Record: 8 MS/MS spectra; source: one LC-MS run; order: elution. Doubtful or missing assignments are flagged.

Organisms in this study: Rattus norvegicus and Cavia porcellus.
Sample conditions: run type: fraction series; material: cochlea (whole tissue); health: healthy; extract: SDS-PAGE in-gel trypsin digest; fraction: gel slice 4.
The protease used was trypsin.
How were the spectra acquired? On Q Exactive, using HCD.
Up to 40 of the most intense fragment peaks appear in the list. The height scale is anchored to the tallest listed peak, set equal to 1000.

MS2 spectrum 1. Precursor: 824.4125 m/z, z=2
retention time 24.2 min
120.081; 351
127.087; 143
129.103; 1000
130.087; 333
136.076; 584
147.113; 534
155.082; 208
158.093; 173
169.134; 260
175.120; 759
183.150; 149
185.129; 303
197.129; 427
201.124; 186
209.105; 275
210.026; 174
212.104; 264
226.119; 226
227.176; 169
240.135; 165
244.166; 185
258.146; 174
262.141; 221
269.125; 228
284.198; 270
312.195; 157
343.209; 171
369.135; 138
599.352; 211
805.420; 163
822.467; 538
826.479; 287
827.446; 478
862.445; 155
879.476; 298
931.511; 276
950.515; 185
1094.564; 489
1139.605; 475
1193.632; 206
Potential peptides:
* GPNGEVGSAGPP[Oxidation]GPP[Oxidation]GLR, probability 30%
Measured neutral mass: 1646.810 Da
What each peak is:
- 175.120: y1
- 879.476: y9
- 950.515: y10
- 1094.564: y12
- 1193.632: y13
- 155.082: b2
- 269.125: b3
- 158.093: y1-NH3
- 805.420: y8-NH3
- 862.445: y9-NH3
- 127.087: a2
- 226.119: int(AGP)

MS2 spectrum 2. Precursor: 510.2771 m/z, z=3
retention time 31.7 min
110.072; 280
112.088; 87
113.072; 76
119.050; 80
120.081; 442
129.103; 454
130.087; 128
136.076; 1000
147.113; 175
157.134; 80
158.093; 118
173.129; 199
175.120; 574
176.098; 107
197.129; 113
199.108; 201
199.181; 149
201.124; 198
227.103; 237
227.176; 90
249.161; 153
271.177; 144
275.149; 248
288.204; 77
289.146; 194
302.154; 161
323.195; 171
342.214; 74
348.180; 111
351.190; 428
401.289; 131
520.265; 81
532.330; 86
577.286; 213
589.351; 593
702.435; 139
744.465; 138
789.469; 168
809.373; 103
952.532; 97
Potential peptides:
* [Carbamidomethyl]-RHPEYSIGMLLR, probability 50%
* RH[Carbamidomethyl]PEYSIGMLLR, probability 20%
Measured neutral mass: 1527.809 Da
What each peak is for the first candidate:
- 175.120: y1
- 288.204: y2
- 401.289: y3
- 532.330: y4
- 589.351: y5
- 702.435: y6
- 789.469: y7
- 952.532: y8
- 351.190: b2
- 176.098: b2^2
- 577.286: b4
- 289.146: b4^2
- 158.093: y1-NH3
- 271.177: y2-NH3
- 809.373: b6-H2O
- 323.195: a2
- 173.129: int(SI-CO)
- 199.108: int(PE-CO)
- 199.181: int(LL-CO)
- 201.124: int(SI)
- 227.103: int(PE)
- 227.176: int(LL)
- 302.154: int(IGM)
- 110.072: immonium H
- 112.088: immonium R-NH3
- 136.076: immonium Y

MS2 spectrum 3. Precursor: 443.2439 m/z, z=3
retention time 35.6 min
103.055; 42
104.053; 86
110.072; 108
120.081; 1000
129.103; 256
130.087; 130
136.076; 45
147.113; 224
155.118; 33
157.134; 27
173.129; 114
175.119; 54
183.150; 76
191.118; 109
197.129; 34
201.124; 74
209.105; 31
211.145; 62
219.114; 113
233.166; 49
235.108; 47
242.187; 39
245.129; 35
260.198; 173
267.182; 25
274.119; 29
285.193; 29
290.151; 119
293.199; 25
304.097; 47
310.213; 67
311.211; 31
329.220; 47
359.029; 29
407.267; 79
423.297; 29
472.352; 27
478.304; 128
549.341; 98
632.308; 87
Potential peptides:
* KTVMGDFAAFLK, probability 99%
Formula: C62H98N14O16S | Cleavages seen: 7 of 11 | Organism: Cavia porcellus | Measured neutral mass: 1326.710 Da | Specificity: one end was not made by the enzyme | Residues whose order the peaks leave open: K1-V3, M4-D6
What each peak is:
- 147.113: y1
- 260.198: y2
- 407.267: y3
- 478.304: y4
- 549.341: y5
- 329.220: b3
- 632.308: b6
- 129.103: y1-H2O
- 130.087: y1-NH3
- 242.187: y2-H2O
- 311.211: b3-H2O
- 173.129: int(TV-CO)
- 191.118: int(FA-CO)
- 201.124: int(TV)
- 219.114: int(FA)
- 290.151: int(FAA)
- 304.097: int(MGD)
- 104.053: immonium M
- 120.081: immonium F

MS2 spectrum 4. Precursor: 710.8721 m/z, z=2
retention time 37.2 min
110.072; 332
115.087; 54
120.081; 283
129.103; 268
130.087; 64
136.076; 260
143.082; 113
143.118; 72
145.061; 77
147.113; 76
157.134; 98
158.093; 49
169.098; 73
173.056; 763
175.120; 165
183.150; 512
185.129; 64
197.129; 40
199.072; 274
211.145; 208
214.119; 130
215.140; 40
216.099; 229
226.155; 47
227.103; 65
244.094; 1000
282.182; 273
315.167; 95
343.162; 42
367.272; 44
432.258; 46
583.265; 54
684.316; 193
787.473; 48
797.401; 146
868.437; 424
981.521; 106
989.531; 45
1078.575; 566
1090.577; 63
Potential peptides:
* DGAVPIAITC[Carbamidomethyl]FTR, probability 99%
Formula: C62H101N17O19S | Cleavages seen: 9 of 12 | Organism: Cavia porcellus | Measured neutral mass: 1419.730 Da | Specificity: one end was not made by the enzyme | Residues whose order the peaks leave open: D1-G2, C10-T12
What each peak is:
- 175.120: y1
- 583.265: y4
- 684.316: y5
- 797.401: y6
- 868.437: y7
- 981.521: y8
- 1078.575: y9
- 173.056: b2
- 244.094: b3
- 343.162: b4
- 158.093: y1-NH3
- 145.061: a2
- 216.099: a3
- 315.167: a4
- 157.134: int(IA-CO)
- 183.150: int(PI-CO)
- 185.129: int(IA)
- 197.129: int(VP)
- 211.145: int(PI)
- 215.140: int(IT)
- 282.182: int(PIA)
- 120.081: immonium F

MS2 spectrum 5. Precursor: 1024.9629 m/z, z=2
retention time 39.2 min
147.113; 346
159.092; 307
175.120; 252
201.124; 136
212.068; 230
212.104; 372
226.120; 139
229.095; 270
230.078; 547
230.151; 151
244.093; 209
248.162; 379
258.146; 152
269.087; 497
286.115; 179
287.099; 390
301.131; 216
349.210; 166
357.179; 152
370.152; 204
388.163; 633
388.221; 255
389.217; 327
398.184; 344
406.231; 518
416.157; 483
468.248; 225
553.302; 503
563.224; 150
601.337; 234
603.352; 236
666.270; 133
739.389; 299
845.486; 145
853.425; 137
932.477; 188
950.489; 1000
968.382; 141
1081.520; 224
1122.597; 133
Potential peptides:
* NN[Deamidated]GFFSYHMPNWFGTTK, probability 80%
* N[Deamidated]NGFFSYHMPNWFGTTK, probability 15%
Measured neutral mass: 2047.911 Da
What each peak is for the first candidate:
- 147.113: y1
- 248.162: y2
- 349.210: y3
- 406.231: y4
- 553.302: y5
- 739.389: y6
- 853.425: y7
- 950.489: y8
- 1081.520: y9
- 230.078: b2
- 287.099: b3
- 230.151: y2-H2O
- 388.221: y4-H2O
- 932.477: y8-H2O
- 212.068: b2-H2O
- 269.087: b3-H2O
- 416.157: b4-H2O
- 563.224: b5-H2O
- 212.104: int(PN)
- 301.131: int(YH)
- 370.152: int(SYH-H2O)
- 388.163: int(SYH)
- 398.184: int(PNW)
- 159.092: immonium W

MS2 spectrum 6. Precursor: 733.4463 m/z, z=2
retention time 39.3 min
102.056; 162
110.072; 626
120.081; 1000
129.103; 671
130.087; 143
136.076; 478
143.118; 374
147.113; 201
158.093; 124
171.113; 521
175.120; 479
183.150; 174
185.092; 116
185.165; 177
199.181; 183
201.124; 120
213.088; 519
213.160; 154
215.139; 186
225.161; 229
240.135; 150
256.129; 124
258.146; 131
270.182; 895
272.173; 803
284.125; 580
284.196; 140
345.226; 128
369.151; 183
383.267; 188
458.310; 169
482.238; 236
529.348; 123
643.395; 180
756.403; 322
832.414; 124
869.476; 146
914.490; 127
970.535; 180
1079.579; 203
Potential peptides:
* GLVLITLSQH[Oxidation]LQK, probability 70%
Measured neutral mass: 1464.878 Da
What each peak is:
- 147.113: y1
- 756.403: y6
- 970.535: y8
- 171.113: b2
- 270.182: b3
- 383.267: b4
- 129.103: y1-H2O
- 130.087: y1-NH3
- 258.146: y2-NH3
- 143.118: a2
- 369.151: int(SQH[Oxidation])
- 482.238: int(LSQH[Oxidation])
- 110.072: immonium H

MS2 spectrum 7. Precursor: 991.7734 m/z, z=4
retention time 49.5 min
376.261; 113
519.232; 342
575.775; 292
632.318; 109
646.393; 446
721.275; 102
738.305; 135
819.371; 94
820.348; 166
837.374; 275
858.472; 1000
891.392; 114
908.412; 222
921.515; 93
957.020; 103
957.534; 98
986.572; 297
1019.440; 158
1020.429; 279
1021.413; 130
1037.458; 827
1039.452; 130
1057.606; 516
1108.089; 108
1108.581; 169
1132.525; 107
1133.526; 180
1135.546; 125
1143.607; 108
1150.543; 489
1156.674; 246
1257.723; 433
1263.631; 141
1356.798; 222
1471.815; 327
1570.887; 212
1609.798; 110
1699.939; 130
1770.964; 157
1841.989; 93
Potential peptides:
* QVHDEEVAELLATLQASSQAAAEVDVTVAKPDLSSALR picked at isotope +2, probability 95%
Formula: C169H281N47O62 | Cleavages seen: 21 of 37 | Organism: Cavia porcellus | Measured neutral mass: 3963.064 Da (M+2 peak) | Residues whose order the peaks leave open: Q1-E6, A12-Q15, S17-Q19, P31-D32, L33-R38
What each peak is:
- 646.393: y6
- 858.472: y8
- 986.572: y9
- 1057.606: y10
- 1156.674: y11
- 1257.723: y12
- 1356.798: y13
- 1471.815: y14
- 1570.887: y15
- 1699.939: y16
- 1770.964: y17
- 1841.989: y18
- 921.515: y18^2
- 957.020: y19^2
- 1108.089: y22^2
- 1143.607: y23^2
- 738.305: b6
- 837.374: b7
- 908.412: b8
- 1037.458: b9
- 519.232: b9^2
- 1150.543: b10
- 575.775: b10^2
- 1263.631: b11
- 632.318: b11^2
- 721.275: b6-NH3
- 819.371: b7-H2O
- 820.348: b7-NH3
- 891.392: b8-NH3
- 1019.440: b9-H2O
- 1020.429: b9-NH3
- 1132.525: b10-H2O
- 1133.526: b10-NH3

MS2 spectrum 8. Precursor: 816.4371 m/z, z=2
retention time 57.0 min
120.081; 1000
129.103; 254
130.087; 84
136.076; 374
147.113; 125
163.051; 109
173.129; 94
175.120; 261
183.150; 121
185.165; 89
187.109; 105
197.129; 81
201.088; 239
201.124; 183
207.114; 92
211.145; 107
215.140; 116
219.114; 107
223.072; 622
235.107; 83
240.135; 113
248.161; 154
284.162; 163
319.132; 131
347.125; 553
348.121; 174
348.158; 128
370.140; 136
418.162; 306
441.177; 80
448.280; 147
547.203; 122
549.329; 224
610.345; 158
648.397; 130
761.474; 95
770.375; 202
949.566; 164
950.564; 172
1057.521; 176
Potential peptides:
* AEFAEISTIVTSLTK with a sodium ion in place of a proton (+21.982 Da); the site is not settled, probability 90%
Organism: Cavia porcellus | Measured neutral mass: 1630.860 Da
What each peak is:
- 147.113: y1
- 248.161: y2
- 448.280: y4
- 549.329: y5
- 648.397: y6
- 761.474: y7
- 949.566: y9
- 223.072: b2
- 370.140: b3
- 441.177: b4
- 129.103: y1-H2O
- 130.087: y1-NH3
- 348.158: int(FAE)
- 120.081: immonium F
- 950.564: y9 M+1